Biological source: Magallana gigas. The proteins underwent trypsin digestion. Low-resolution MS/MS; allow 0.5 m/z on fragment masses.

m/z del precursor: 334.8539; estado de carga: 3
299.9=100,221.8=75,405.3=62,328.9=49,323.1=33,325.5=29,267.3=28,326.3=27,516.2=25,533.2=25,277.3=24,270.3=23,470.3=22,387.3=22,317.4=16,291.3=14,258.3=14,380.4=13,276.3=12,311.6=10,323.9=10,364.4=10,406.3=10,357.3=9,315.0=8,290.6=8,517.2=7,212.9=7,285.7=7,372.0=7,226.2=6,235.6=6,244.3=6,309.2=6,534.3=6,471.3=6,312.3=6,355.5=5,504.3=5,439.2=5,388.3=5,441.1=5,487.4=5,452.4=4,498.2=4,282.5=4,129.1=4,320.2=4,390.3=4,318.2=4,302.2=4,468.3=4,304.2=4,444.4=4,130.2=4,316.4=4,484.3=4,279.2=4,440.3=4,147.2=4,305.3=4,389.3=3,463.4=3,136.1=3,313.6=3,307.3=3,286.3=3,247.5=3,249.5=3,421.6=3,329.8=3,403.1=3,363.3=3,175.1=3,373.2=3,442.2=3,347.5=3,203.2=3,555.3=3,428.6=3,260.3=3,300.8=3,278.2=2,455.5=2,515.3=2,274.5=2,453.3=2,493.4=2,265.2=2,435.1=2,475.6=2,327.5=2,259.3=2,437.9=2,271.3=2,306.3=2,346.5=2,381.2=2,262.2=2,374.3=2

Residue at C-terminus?
That is lysine (K).

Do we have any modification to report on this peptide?
Modifications to report: none.

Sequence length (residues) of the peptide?
The peptide is 8 residues long.

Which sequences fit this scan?
DKLIQEEK - 99%

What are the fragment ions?
299.9 → b5++
405.3 → y3
328.9 → prec-H2O+++
267.3 → y4++
533.2 → y4
470.3 → b4
258.3 → y4-H2O++ or y2-H2O
380.4 → y6++
276.3 → y2
364.4 → b6++
406.3 → y3 iso1
357.3 → b3
244.3 → b2
534.3 → y4 iso1
471.3 → b4 iso1
147.2 → y1

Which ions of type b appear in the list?
b2, b3, b4, b5 and b6.

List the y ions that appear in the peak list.
y1, y2, y3, y4 and y6.